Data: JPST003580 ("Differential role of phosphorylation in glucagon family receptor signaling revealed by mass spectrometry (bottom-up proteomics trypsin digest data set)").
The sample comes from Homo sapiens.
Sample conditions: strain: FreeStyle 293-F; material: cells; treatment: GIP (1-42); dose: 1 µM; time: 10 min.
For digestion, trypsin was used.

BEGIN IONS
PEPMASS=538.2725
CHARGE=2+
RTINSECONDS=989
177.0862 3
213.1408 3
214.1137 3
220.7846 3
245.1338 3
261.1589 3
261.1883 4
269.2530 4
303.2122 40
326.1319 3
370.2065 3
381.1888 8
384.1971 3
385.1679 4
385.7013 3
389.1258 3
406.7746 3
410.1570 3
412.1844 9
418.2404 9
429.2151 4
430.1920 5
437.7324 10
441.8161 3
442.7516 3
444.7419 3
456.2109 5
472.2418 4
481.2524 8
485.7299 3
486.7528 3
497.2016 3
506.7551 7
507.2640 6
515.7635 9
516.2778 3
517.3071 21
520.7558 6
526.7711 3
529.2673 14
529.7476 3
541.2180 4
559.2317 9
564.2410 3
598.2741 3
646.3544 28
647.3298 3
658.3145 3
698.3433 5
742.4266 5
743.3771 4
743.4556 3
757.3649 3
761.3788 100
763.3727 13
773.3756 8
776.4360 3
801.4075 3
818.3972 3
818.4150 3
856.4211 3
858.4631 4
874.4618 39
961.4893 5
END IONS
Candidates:
1. [+57.0215]-GSIDEVDKR: probable, 85%
Chemical formula: C43H74N14O18 | Monoisotopic mass: 1074.5306 Da | Error: -0.1 ppm | Explained intensity: 66% | Backbone bonds with an ion: 7 of 8 | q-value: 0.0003 | Protein: 26S proteasome non-ATPase regulatory subunit 13 (PSMD13, Q9UNM6) | Position in protein: 322-330 | Neutral mass: 1074.530 Da | Order not fixed by the main ion series: K8-R9
Marked peaks:
m/z 303.2122: y2
m/z 381.1888: y6++
m/z 412.1844: b4-H2O
m/z 418.2404: y3
m/z 429.2151: y7-NH3++
m/z 430.1920: b4
m/z 437.7324: y7++
m/z 472.2418: y8-H2O++
m/z 481.2524: y8++
m/z 517.3071: y4
m/z 529.2673: prec-H2O++
m/z 541.2180: b5-H2O
m/z 559.2317: b5
m/z 646.3544: y5
m/z 658.3145: b6
m/z 743.3771: y6-H2O
m/z 761.3788: y6
m/z 874.4618: y7
m/z 961.4893: y8